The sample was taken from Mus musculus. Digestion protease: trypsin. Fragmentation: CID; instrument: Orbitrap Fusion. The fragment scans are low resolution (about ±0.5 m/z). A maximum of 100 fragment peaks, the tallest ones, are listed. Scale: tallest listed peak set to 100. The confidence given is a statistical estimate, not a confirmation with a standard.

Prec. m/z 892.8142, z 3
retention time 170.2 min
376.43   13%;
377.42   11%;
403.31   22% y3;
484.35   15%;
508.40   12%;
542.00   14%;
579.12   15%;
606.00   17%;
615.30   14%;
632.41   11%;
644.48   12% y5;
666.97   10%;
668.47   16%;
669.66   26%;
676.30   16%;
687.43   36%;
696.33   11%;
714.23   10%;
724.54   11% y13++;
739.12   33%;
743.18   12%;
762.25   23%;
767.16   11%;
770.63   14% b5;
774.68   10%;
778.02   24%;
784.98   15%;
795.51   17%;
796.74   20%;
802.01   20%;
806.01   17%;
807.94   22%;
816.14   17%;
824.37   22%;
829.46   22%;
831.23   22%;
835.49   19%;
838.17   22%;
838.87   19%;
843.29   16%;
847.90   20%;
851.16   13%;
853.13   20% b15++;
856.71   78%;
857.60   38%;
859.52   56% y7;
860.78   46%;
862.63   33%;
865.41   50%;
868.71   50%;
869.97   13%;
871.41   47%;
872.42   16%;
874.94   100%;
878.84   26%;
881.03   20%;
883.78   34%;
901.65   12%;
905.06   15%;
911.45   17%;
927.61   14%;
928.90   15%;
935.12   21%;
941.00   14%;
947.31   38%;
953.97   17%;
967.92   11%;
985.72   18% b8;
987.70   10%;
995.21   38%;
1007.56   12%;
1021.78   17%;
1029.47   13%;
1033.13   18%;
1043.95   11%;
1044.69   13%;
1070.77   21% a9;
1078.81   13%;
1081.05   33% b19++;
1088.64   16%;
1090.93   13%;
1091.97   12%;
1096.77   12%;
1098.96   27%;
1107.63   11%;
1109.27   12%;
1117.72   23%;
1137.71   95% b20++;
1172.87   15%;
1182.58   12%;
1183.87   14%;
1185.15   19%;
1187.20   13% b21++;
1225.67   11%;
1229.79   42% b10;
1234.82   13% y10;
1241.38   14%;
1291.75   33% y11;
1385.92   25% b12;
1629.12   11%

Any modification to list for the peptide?
Affirmative: a TMT 6/10/11-plex tag on the N-terminus and oxidation on M15.

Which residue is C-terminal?
Arginine, i.e. R.

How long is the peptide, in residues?
The peptide has 23 residues.

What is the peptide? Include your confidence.
1. (+229.16)-VQVLTAGSLMGVGDM(+15.99)ISQQLVER (prob. 98%)

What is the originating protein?
Mitochondrial inner membrane protein Mpv17 (Mpv17, P19258), residues 18 to 40.